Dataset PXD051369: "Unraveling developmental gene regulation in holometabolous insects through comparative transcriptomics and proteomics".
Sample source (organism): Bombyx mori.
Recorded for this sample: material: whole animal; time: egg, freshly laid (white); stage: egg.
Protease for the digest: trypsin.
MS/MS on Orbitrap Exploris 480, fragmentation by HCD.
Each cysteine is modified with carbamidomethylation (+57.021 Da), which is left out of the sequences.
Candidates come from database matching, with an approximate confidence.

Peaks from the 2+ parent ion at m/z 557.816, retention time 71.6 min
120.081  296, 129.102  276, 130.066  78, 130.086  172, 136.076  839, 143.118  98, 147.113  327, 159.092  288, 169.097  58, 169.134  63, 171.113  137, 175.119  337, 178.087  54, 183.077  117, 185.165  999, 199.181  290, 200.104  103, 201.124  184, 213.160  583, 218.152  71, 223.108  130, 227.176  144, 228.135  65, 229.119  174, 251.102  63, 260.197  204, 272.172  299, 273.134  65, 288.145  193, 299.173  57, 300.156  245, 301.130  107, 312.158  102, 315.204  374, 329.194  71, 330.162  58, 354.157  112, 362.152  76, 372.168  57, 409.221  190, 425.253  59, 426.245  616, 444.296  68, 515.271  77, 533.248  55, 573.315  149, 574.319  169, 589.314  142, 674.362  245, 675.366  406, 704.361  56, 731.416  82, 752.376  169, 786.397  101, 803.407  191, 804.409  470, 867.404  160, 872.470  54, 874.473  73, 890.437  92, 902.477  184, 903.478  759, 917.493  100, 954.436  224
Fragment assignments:
175.119,y(1) +R
329.194,y(3) +PG
426.245,y(4) +P
573.315,y(5) +F
674.362,y(6) +T
803.407,y(7) +E
902.477,y(8) +V
213.160,b(2) +VI
409.221,y(4)-NH3
185.165,a(2)
120.081,immonium F
Peptide call: VIVETFPPGR
Confidence: firm, 99%
Not ruled out: n/a
Chemical formula: C52H83N13O14
Calculated mass: 1113.6182 Da
Intensity explained: 30%
Cleavages seen: 7 of 9
Measured neutral mass: 1113.617 Da